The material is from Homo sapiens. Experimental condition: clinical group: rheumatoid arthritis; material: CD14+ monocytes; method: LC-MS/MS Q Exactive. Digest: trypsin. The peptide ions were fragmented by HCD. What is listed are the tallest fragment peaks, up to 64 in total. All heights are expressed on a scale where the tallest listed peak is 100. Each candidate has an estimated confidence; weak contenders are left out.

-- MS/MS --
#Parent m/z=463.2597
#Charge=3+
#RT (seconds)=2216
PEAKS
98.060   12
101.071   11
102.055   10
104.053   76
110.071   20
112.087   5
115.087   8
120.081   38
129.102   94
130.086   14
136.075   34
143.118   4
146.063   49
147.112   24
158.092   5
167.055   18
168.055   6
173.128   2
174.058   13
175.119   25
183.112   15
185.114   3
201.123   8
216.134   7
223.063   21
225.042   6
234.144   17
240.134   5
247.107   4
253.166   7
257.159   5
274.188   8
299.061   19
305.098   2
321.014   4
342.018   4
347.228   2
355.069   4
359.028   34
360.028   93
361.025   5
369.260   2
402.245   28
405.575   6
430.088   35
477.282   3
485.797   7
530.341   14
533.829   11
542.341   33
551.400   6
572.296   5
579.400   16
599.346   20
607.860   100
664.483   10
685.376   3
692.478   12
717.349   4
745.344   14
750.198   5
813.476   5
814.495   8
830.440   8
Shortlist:
* [+42.0106]-MMLRGNLKQVR: 99%
Modifications: acetylation on the N-terminus; Elemental formula: C58H106N20O15S2; Precursor error: -1.1 ppm; Intensity explained: 41%; Bonds covered: 9 of 10; Measured neutral mass: 1386.757 Da
Assigned peaks:
607.860,y10²⁺
104.053,M immonium
146.063,a1
542.341,y9²⁺
402.245,y3
175.119,y1
599.346,y10-NH3²⁺
745.344,b6
530.341,y4
174.058,b1
101.071,Q immonium
533.829,y9-NH3²⁺
814.495,y7
274.188,y2
485.797,y8²⁺
405.575,y10³⁺
158.092,y1-NH3
112.087,R-NH3 immonium
257.159,y2-NH3
717.349,a6
477.282,y8-NH3²⁺
305.098,b2